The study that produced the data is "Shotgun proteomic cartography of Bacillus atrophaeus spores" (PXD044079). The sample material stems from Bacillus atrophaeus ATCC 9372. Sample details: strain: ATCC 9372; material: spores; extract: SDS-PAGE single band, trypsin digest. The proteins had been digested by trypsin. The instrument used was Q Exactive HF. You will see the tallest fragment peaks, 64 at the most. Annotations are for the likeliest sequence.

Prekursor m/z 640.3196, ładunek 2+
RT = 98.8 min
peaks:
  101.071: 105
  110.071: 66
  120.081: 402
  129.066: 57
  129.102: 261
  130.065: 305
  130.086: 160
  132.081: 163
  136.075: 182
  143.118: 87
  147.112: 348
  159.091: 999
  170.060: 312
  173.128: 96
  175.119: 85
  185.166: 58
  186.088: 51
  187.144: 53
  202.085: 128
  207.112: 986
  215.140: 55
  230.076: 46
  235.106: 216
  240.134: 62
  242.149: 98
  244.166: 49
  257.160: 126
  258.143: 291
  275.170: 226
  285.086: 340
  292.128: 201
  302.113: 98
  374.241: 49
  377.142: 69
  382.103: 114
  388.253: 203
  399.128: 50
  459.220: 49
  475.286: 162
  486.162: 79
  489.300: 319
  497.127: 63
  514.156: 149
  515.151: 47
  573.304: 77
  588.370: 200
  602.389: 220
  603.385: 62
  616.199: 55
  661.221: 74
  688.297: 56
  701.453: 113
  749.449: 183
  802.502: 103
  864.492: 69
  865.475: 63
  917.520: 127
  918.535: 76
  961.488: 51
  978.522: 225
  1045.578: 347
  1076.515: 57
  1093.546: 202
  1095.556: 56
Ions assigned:
147.112	y1
275.170	y2
388.253	y3
489.300	y4
602.389	y5
749.449	y6
978.522	y8
1093.546	y9
302.113	b2
129.102	y1-H2O
130.086	y1-NH3
257.160	y2-H2O
258.143	y2-NH3
961.488	y8-NH3
1076.515	y9-NH3
399.128	b3-NH3
514.156	b4-NH3
661.221	b5-NH3
187.144	int(LT-CO)
215.140	int(LT)
230.076	int(DN)
242.149	int(IQ)
377.142	int(NDF)
475.286	int(FLTI)
101.071	immonium Q
120.081	immonium F
159.091	immonium W
Candidates:
#1 WDNDFLTIQK - near certain, 99%
Modified residues: none
Precursor mass error: +0.2 ppm
Matched intensity: 50%
Backbone bonds with an ion: 8 of 9
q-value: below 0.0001
Protein match: Oxidoreductase (BATR1942_14725, A0ABM5M1E2)
Location: 125-134
Species: Bacillus atrophaeus
Precursor neutral mass: 1278.625 Da
Residues whose order the peaks leave open: N3-D4